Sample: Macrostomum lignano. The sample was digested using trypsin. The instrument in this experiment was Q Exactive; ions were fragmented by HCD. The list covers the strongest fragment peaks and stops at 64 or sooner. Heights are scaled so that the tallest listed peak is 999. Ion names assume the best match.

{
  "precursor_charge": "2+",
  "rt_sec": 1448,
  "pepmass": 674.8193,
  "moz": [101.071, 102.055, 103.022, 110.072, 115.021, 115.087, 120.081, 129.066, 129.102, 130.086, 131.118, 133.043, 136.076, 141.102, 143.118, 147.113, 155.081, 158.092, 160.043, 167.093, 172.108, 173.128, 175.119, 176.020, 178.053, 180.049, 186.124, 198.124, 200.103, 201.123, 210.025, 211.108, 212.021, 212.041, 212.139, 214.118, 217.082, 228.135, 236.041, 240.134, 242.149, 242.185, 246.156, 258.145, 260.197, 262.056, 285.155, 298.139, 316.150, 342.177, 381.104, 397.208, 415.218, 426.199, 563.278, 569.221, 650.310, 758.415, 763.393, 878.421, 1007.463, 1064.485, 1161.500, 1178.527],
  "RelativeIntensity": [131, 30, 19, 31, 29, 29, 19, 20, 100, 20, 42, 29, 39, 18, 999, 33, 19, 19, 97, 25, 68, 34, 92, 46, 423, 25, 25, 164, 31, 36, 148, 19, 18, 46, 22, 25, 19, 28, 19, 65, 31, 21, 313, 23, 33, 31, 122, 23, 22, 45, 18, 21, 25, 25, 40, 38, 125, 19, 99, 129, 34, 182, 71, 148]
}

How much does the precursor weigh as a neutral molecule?
1347.624 Da, the result of (m/z minus 1.00728) times 2.

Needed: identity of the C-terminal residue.
R (arginine).

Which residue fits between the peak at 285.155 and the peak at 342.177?
Measured gap 57.022 versus residue mass 57.021: a match to glycine (G).

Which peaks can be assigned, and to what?
175.119 [y1]; 246.156 [y2]; 563.278 [y5]; 650.310 [y6]; 763.393 [y7]; 878.421 [y8]; 1007.463 [y9]; 1064.485 [y10]; 1178.527 [y11]; 285.155 [b2]; 342.177 [b3]; 158.092 [y1-NH3]; 1161.500 [y11-NH3]; 569.221 [b5-NH3]; 143.118 [a1]; 173.128 [internal-LS-CO]; 201.123 [internal-LS]; 217.082 [internal-TD]; 298.139 [internal-DLS-H2O]; 316.150 [internal-DLS]; 102.055 [imm. E]

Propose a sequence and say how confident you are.
[Carbamidomethyl]-INGEDLSTTDAR (0.85)